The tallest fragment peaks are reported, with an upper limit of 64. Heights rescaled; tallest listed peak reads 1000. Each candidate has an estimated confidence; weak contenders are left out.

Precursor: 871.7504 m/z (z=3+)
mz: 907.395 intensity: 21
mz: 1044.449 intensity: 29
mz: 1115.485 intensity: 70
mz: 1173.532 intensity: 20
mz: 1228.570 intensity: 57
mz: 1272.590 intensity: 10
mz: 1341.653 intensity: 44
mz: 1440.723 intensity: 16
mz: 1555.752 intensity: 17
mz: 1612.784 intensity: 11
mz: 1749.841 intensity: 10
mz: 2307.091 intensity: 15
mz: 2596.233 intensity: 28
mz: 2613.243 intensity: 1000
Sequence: RC[Carbamidomethyl]EAFGWHAIIVDGHSVEELC[Carbamidomethyl]K (prob. 90%)
Modifications: carbamidomethylation on C2 and carbamidomethylation on C21
Error: +1.1 ppm
Explained intensity: 98%
Organism: Homo sapiens
Precursor neutral mass: 2612.229 Da
Stretches of unproven order: R1-W7, S16-L20, C21-K22
Assigned peaks: 907.395 b7, 1044.449 b8, 1115.485 b9, 1173.532 y10, 1228.570 b10, 1272.590 y11, 1341.653 b11, 1440.723 b12, 1555.752 b13, 1612.784 b14, 1749.841 b15, 2307.091 b20, 2613.243 parent

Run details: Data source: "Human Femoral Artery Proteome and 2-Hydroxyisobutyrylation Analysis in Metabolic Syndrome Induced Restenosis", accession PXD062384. The sample material stems from Homo sapiens. Tissue ground in liquid nitrogen, lysed in Triton X-100 buffer with protease inhibitors, acetone precipitated, trypsin digested, reduced and alkylated, desalted on Strata X SPE; Khib peptide enrichment for the modification analysis; timsTOF Pro LC-MS/MS. Proteins were digested with trypsin. MS used: timsTOF Pro. Processing: isotope clusters collapsed and converted to charge 1; other peaks left as measured.